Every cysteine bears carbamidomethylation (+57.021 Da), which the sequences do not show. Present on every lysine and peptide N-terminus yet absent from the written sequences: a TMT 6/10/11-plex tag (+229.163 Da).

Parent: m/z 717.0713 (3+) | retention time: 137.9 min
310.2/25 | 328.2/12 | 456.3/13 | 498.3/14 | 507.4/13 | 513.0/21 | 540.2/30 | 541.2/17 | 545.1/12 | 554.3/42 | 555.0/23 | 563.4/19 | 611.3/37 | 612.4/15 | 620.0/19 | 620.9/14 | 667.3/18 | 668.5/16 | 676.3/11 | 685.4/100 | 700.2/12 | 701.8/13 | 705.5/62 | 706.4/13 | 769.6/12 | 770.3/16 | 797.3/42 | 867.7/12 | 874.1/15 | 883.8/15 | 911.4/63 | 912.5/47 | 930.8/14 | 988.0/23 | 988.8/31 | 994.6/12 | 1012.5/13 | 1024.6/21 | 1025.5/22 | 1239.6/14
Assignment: LAVTAPETLINWAHLDR
Conf.: near certain, 99%
Mods: only the fixed ones; Formula: C95[13C]4H158N25[15N]O27; Calculated monoisotopic mass: 2148.1894 Da; Precursor error: +1.2 ppm; Cleavages seen: 10 of 16; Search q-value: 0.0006; Protein: CCR4-NOT transcription complex subunit 1 (PAPYR_2662, A0ABQ8UNT2); Observed mass: 2148.192 Da; Residues whose order the peaks leave open: L1-A5, P6-T8
Assignments:
| m/z | ion |
|---|---|
| 456.3 | y7^2 or b7^2 |
| 513.0 | y8^2 |
| 540.2 | y4 |
| 554.3 | b9-18^2 |
| 563.4 | b9^2 |
| 611.3 | y5 |
| 612.4 | y5+i |
| 620.0 | b10^2 or y10^2 |
| 667.3 | b5-18 |
| 685.4 | b5 |
| 770.3 | b12^2 |
| 797.3 | y6 |
| 874.1 | b14^2 |
| 911.4 | y7 |
| 912.5 | y7+i |
| 930.8 | b15^2 |
| 988.0 | b16^2 |
| 1012.5 | b8 |
| 1024.6 | y8 |

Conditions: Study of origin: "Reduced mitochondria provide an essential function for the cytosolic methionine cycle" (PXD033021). The sample analysed here came from Paratrimastix pyriformis. The sample: material: cells; tmt channels: differential centrifugation subcellular fractions (LOPIT). The digestion used trypsin. Acquired on Orbitrap Fusion with CID. Fragment masses are of low resolution, good to about 0.5 m/z.